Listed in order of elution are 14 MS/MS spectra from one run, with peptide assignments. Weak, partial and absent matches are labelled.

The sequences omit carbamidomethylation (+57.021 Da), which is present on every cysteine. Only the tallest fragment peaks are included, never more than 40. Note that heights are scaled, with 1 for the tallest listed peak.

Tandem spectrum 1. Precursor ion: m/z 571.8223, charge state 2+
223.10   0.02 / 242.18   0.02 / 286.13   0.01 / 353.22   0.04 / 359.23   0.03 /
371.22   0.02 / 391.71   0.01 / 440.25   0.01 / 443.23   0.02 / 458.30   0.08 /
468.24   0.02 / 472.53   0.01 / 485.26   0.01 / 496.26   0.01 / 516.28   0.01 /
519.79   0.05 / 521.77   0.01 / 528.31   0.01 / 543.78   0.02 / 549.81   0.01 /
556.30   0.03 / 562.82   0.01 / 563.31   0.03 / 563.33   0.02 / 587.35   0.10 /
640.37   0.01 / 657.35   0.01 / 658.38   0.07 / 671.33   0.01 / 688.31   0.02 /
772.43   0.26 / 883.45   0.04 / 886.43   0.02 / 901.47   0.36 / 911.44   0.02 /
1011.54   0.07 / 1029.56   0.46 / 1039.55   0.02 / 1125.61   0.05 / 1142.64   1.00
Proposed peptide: IKENAEVLAR
How sure: 0.99
Elemental formula: C49H87N15O16
Mass error: -13.5 ppm
Bonds covered: 7 of 9
Precursor neutral mass: 1141.630 Da
Order not shown by the fragments: L8-R10
Fragment assignments: 242.18 (b2+); 353.22 (b3-H2O+); 359.23 (y3+); 371.22 (b3+); 440.25 (b8-H2O++); 458.30 (y4+); 468.24 (b4-NH3+); 485.26 (b4+); 528.31 (a5+); 556.30 (b5+); 562.82 (precursor-H2O++); 563.31 (precursor-NH3++); 563.33 (precursor-H2O++ isotope); 587.35 (y5+); 640.37 (y6-H2O+); 658.38 (y6+); 772.43 (y7+); 883.45 (y8-H2O+); 901.47 (y8+); 1011.54 (y9-H2O+); 1029.56 (y9+); 1142.64 (precursor+)

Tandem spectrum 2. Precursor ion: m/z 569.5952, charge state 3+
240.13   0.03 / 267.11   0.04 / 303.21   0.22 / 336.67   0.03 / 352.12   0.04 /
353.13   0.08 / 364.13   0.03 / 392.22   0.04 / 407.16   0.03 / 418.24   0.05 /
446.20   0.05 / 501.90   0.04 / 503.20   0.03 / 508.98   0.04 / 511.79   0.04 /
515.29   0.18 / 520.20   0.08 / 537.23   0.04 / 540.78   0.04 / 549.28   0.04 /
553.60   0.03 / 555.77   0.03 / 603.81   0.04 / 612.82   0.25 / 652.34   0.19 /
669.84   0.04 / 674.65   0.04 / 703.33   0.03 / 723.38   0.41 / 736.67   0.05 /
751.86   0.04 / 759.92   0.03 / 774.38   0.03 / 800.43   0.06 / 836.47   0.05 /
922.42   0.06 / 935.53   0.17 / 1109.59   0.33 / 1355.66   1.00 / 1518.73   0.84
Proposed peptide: GMYMDSSVIAHPDKR
How sure: 0.99
Elemental formula: C72H115N21O23S2
Mass error: -16.3 ppm
Bonds covered: 12 of 14
Precursor neutral mass: 1705.764 Da
Order not shown by the fragments: G1-M2, K14-R15
Fragment assignments: 303.21 (y2+); 352.12 (b3+); 418.24 (y3+); 511.79 (y9++); 515.29 (y4+); 603.81 (y11-H2O++); 612.82 (y11++); 652.34 (y5+); 723.38 (y6+); 836.47 (y7+); 935.53 (y8+); 1109.59 (y10+); 1355.66 (y12+); 1518.73 (y13+)

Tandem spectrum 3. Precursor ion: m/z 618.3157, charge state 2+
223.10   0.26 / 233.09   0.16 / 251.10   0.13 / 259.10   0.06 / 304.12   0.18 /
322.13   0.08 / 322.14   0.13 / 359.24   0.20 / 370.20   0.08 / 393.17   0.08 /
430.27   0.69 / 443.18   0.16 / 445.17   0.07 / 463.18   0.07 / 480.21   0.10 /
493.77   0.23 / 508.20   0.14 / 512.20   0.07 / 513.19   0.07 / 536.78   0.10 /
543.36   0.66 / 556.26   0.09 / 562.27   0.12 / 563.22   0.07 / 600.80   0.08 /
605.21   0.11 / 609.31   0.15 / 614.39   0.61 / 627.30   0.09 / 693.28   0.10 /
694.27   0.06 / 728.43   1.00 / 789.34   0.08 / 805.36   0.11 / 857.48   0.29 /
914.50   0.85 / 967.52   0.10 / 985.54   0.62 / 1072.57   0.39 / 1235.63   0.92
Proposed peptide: YSAGENALAIAR
How sure: 0.99
Elemental formula: C53H86N16O18
Mass error: -11.1 ppm
Bonds covered: 9 of 11
Precursor neutral mass: 1234.617 Da
Order not shown by the fragments: I10-R12
Fragment assignments: 223.10 (a2+); 251.10 (b2+); 322.14 (b3+); 359.24 (y3+); 370.20 (int NALA); 430.27 (y4+); 480.21 (a5+); 508.20 (b5+); 536.78 (y11++); 543.36 (y5+); 605.21 (b6-NH3+); 609.31 (precursor-H2O++); 614.39 (y6+); 693.28 (b7+); 728.43 (y7+); 789.34 (b8-NH3+); 857.48 (y8+); 914.50 (y9+); 967.52 (y10-H2O+); 985.54 (y10+); 1072.57 (y11+); 1235.63 (precursor+)

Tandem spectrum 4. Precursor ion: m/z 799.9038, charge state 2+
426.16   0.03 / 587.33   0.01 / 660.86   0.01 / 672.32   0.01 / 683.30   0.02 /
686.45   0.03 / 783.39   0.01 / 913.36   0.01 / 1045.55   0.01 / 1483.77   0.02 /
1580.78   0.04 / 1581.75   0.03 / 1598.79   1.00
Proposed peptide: DYFKEDDALLNKK
How sure: 0.90
Elemental formula: C72H111N17O24
Mass error: -3.6 ppm
Bonds covered: 6 of 12
Precursor neutral mass: 1597.793 Da
Order not shown by the fragments: A8-K13
Fragment assignments: 426.16 (b3+); 587.33 (y10++); 660.86 (y11++); 683.30 (b5+); 686.45 (y6+); 913.36 (b7+); 1045.55 (y9+); 1483.77 (y12+); 1598.79 (precursor+)

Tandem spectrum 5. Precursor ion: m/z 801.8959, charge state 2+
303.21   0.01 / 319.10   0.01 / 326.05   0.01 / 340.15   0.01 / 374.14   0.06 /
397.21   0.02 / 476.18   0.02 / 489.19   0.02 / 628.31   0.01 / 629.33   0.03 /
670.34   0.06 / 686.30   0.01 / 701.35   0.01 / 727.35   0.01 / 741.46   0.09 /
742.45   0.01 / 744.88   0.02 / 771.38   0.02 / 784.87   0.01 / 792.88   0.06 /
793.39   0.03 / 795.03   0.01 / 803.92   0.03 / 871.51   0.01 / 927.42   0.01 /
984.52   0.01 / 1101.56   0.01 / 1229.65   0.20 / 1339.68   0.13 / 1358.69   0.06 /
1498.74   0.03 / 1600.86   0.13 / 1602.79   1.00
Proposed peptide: NMQPDFEPVIERK
How sure: 0.90
Elemental formula: C70H111N19O22S
Mass error: -6.2 ppm
Bonds covered: 4 of 12
Precursor neutral mass: 1601.777 Da
Order not shown by the fragments: M2-Q3, P4-E7, P8-E11, R12-K13
Fragment assignments: 303.21 (y2+); 374.14 (b3+); 489.19 (int PDFE); 670.34 (y11-H2O++); 741.46 (y6+); 744.88 (y12++); 792.88 (precursor-H2O++); 793.39 (precursor-NH3++); 1229.65 (y10+); 1339.68 (y11-H2O+); 1602.79 (precursor+)

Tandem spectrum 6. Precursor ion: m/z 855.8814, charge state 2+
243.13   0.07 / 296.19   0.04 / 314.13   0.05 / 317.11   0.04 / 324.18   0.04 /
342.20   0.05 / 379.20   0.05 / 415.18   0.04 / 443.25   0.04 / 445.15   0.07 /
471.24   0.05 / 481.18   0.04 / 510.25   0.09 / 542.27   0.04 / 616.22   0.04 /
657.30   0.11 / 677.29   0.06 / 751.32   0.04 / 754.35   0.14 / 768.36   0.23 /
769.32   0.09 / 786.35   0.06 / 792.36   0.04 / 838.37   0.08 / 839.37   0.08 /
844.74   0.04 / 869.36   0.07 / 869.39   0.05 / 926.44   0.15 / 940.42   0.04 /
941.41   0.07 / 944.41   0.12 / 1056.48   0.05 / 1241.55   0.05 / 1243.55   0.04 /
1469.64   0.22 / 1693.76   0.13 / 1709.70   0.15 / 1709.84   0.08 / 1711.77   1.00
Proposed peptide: ELVEGENADPDYFGR
How sure: 0.99
Elemental formula: C74H107N19O28
Mass error: -2.9 ppm
Bonds covered: 9 of 14
Precursor neutral mass: 1709.748 Da
Order not shown by the fragments: E1-L2, G5-E6, P10-D11, F13-R15
Fragment assignments: 243.13 (b2+); 324.18 (b3-H2O+); 342.20 (b3+); 379.20 (y3+); 443.25 (a4+); 471.24 (b4+); 510.25 (b5-H2O+); 542.27 (y4+); 657.30 (b6+); 754.35 (y6+); 869.39 (y7+); 940.42 (y8+)

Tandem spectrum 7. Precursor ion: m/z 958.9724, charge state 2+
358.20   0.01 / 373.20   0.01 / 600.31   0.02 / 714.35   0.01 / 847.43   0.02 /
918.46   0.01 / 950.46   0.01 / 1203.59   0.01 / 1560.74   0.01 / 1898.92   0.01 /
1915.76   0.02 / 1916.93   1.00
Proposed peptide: IGWDKNPEELQFSPEK
How sure: 0.90
Elemental formula: C87H129N21O28
Mass error: -0.7 ppm
Bonds covered: 4 of 15
Precursor neutral mass: 1915.930 Da
Order not shown by the fragments: I1-W3, D4-K5, P7-S13, P14-K16
Fragment assignments: 373.20 (y3+); 600.31 (b5+); 714.35 (b6+); 950.46 (precursor-NH3++); 1203.59 (y10+); 1560.74 (y13+); 1916.93 (precursor+)

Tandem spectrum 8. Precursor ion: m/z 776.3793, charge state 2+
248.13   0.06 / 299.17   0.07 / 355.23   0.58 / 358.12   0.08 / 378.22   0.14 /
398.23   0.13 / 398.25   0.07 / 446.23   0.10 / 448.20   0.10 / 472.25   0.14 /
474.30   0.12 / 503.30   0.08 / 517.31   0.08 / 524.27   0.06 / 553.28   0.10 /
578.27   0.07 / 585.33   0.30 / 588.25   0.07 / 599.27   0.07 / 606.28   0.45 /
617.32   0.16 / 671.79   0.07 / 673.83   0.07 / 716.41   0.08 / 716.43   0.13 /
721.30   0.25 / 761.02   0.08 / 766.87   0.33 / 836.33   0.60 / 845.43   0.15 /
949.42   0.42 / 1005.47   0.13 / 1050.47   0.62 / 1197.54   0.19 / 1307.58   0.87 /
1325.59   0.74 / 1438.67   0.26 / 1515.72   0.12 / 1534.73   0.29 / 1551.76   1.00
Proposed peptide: LLQFTLDDGTGTDR
How sure: 0.99
Elemental formula: C66H106N18O25
Mass error: -8.8 ppm
Bonds covered: 9 of 13
Precursor neutral mass: 1550.744 Da
Order not shown by the fragments: G9-T10, G11-R14
Fragment assignments: 355.23 (b3+); 448.20 (y4+); 585.33 (b5-H2O+); 599.27 (y11++); 606.28 (y6+); 716.43 (b6+); 721.30 (y7+); 836.33 (y8+); 949.42 (y9+); 1050.47 (y10+); 1197.54 (y11+); 1307.58 (y12-H2O+); 1325.59 (y12+); 1438.67 (y13+)

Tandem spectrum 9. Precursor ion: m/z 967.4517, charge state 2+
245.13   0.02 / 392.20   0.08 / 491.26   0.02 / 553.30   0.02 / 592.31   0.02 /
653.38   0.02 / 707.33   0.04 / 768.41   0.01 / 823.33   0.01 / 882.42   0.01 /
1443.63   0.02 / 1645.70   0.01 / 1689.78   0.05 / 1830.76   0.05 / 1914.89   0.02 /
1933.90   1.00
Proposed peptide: MIFVTDMDVDDVSYRK
How sure: 0.90
Elemental formula: C84H132N20O28S2
Mass error: -3.8 ppm
Bonds covered: 7 of 15
Precursor neutral mass: 1932.889 Da
Order not shown by the fragments: M1-I2, M7-V9, D10-V12, S13-K16
Fragment assignments: 245.13 (b2+); 392.20 (b3+); 491.26 (b4+); 553.30 (y4+); 592.31 (b5+); 707.33 (b6+); 882.42 (y7+); 1443.63 (y12+); 1689.78 (y14+)

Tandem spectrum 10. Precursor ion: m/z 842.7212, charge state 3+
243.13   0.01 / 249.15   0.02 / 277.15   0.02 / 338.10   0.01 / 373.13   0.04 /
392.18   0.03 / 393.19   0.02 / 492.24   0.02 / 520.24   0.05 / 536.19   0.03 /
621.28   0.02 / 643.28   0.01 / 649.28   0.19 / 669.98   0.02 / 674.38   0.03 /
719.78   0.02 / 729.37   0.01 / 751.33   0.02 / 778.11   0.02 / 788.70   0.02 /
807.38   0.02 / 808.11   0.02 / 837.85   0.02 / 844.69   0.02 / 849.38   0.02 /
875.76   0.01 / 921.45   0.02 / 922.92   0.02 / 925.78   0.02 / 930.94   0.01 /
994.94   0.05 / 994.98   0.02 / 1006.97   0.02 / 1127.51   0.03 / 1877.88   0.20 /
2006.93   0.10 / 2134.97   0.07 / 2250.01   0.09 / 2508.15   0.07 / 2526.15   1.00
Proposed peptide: YLDGAEPYSEPCYGHLADSIIR
How sure: 0.60
Precursor neutral mass: 2525.142 Da
Fragment assignments: 277.15 (b2+); 392.18 (b3+); 492.24 (a5+); 520.24 (b5+); 649.28 (b6+); 674.38 (y6+); 994.94 (y17-H2O++); 1877.88 (y16+); 2006.93 (y17+); 2134.97 (y19+); 2250.01 (y20+); 2526.15 (precursor+)

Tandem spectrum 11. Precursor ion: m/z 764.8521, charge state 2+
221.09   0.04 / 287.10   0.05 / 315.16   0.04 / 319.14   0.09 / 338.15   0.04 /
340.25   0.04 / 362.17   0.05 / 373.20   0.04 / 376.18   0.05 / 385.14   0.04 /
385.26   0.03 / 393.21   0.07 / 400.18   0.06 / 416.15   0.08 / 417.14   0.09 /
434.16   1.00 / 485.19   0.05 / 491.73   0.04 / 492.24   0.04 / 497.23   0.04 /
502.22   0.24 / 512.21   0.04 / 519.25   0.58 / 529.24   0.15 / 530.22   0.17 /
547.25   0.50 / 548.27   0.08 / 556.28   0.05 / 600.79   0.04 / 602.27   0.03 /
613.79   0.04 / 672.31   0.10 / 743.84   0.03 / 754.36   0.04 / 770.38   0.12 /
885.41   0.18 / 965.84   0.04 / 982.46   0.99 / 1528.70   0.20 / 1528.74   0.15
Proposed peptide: FGNDIPDVDYFAR
How sure: 0.99
Elemental formula: C70H97N17O22
Mass error: -6.4 ppm
Bonds covered: 6 of 12
Precursor neutral mass: 1527.690 Da
Order not shown by the fragments: F1-N3, V8-D9, Y10-R13
Fragment assignments: 287.10 (int GND); 319.14 (b3+); 400.18 (int GNDI); 417.14 (b4-NH3+); 434.16 (b4+); 491.73 (y8++); 519.25 (a5+); 529.24 (b5-H2O+); 530.22 (b5-NH3+); 547.25 (b5+); 548.27 (y9++); 556.28 (y4+); 770.38 (y6+); 885.41 (y7+); 982.46 (y8+); 1528.70 (precursor+)

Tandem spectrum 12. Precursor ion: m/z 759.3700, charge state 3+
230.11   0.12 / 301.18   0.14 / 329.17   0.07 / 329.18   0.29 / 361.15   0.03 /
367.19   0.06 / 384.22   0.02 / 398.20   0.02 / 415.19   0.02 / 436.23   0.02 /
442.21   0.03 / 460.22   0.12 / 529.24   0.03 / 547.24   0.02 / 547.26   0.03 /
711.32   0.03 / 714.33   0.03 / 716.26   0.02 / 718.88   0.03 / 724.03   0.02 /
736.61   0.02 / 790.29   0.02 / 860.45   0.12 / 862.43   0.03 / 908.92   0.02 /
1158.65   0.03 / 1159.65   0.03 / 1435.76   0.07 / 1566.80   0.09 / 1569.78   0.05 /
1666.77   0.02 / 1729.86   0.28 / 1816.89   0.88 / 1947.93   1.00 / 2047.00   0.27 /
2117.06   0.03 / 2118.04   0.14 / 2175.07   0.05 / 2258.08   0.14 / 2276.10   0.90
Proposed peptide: TGAVMSYMNYGIKPDIVSMAK
How sure: 0.99
Elemental formula: C100H162N24O30S3
Mass error: -7.4 ppm
Bonds covered: 11 of 20
Precursor neutral mass: 2275.088 Da
Order not shown by the fragments: N9-Y10, G11-K13, P14-V17, S18-K21
Fragment assignments: 329.18 (b4+); 436.23 (y4+); 442.21 (b5-H2O+); 460.22 (b5+); 529.24 (b6-H2O+); 547.26 (b6+); 860.45 (y8+); 1158.65 (y11+); 1159.65 (y11+ isotope); 1435.76 (y13+); 1566.80 (y14+); 1729.86 (y15+); 1816.89 (y16+); 1947.93 (y17+); 2047.00 (y18+); 2118.04 (y19+); 2175.07 (y20+); 2276.10 (precursor+)

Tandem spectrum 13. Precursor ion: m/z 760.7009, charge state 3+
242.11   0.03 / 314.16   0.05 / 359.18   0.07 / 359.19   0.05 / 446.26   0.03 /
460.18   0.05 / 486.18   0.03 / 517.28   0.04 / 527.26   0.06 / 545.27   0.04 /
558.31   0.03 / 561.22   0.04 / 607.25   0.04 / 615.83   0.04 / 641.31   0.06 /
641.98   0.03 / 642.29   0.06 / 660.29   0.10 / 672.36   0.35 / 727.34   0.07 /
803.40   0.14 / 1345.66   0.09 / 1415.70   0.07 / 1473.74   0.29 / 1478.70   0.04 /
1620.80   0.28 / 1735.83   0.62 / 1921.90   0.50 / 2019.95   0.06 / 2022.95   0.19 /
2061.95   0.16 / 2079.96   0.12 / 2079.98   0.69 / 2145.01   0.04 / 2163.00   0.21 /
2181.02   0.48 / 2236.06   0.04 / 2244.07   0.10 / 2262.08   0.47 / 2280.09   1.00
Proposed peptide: VTGTWDFGADDALKMPEGTLR
How sure: 0.99
Elemental formula: C100H154N26O33S
Mass error: -3.7 ppm
Bonds covered: 12 of 20
Precursor neutral mass: 2279.081 Da
Order not shown by the fragments: G8-A9, A12-K14, P16-R21
Fragment assignments: 359.19 (b4+); 517.28 (a5+); 527.26 (b5-H2O+); 545.27 (b5+); 558.31 (y10++); 615.83 (y11++); 642.29 (b6-H2O+); 660.29 (b6+); 672.36 (y6+); 803.40 (y7+); 1345.66 (y12+); 1473.74 (y14+); 1620.80 (y15+); 1735.83 (y16+); 1921.90 (y17+); 2022.95 (y18+); 2061.95 (y19-H2O+); 2079.98 (y19+); 2163.00 (y20-H2O+); 2181.02 (y20+); 2280.09 (precursor+)

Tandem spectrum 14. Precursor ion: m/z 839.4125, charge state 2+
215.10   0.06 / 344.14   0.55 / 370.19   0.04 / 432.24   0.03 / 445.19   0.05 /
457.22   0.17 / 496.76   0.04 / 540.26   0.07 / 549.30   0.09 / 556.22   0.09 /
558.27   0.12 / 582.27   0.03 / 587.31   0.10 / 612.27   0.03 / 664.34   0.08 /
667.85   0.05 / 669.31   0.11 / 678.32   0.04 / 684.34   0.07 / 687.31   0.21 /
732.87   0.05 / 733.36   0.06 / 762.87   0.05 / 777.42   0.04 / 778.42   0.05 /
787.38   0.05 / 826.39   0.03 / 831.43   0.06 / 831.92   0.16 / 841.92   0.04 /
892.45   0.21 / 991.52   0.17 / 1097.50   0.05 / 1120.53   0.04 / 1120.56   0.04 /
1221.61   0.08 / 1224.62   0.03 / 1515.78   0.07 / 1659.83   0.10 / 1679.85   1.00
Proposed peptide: DVEITEVDIDNFIR
How sure: 0.99
Elemental formula: C73H116N18O27
Mass error: -9.1 ppm
Bonds covered: 7 of 13
Precursor neutral mass: 1676.810 Da
Order not shown by the fragments: D1-E3, D10-R14
Fragment assignments: 344.14 (b3+); 457.22 (b4+); 540.26 (b5-H2O+); 558.27 (b5+); 664.34 (y5+); 667.85 (y11++); 669.31 (b6-H2O+); 687.31 (b6+); 777.42 (y6+); 892.45 (y7+); 991.52 (y8+); 1120.56 (y9+); 1221.61 (y10+)

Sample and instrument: Digestion protease: trypsin.